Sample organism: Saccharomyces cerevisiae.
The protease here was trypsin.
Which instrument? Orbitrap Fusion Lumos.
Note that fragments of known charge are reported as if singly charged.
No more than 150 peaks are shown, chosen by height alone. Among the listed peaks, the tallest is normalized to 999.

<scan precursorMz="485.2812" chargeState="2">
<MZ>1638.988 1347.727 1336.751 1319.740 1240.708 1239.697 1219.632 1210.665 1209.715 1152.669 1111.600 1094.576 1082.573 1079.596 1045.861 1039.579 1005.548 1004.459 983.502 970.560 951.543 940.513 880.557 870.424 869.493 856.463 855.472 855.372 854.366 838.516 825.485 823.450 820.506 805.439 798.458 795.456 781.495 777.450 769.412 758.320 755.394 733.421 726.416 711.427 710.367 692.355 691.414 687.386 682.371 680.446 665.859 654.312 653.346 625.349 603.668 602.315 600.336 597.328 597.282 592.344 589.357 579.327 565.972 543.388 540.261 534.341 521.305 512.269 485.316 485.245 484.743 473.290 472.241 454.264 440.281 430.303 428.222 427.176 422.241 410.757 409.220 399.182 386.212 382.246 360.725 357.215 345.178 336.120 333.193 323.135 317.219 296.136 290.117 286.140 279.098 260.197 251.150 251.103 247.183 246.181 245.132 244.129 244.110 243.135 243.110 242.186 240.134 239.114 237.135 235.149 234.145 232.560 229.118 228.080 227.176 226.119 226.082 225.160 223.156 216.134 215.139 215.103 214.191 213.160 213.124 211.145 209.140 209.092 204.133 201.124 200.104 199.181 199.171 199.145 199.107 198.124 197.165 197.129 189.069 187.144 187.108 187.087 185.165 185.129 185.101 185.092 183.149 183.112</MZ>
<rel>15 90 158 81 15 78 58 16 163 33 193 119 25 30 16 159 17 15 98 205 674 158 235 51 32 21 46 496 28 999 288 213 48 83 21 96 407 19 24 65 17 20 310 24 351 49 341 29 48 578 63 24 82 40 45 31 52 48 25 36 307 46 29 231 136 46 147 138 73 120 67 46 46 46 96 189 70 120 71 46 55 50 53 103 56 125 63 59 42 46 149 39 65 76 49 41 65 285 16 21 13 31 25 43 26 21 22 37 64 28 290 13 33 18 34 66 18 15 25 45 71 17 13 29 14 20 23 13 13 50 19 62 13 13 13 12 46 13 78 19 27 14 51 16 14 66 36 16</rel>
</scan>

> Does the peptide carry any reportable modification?
None.

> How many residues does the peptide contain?
9 residues in total.

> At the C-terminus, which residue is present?
Lysine (K).

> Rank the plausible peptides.
#1 MGTHILGIK - secure, 99%

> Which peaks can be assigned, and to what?
189.069 = b2, 242.186 = y2-H2O, 260.197 = y2, 290.117 = b3, 296.136 = GTH internal, 317.219 = y3, 382.246 = y7-H2O++, 399.182 = a4, 409.220 = GTHI internal, 410.757 = y8-H2O++, 427.176 = b4, 430.303 = y4, 512.269 = a5, 540.261 = b5, 543.388 = y5, 625.349 = a6, 653.346 = b6, 680.446 = y6, 682.371 = a7, 692.355 = b7-H2O, 710.367 = b7, 781.495 = y7, 795.456 = a8, 805.439 = b8-H2O, 820.506 = y8-H2O, 823.450 = b8, 838.516 = y8

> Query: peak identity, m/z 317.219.
Identity of m/z 317.219: y3 - the last 3 residues (GIK), charge 1+.

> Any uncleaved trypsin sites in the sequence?
None present.

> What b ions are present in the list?
b2, b3, b4, b5, b6, b7 and b8.

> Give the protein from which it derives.
Pyruvate carboxylase 1 (PYC1, P11154), residues 726 to 734 (not unique: other genes encoding it, 1).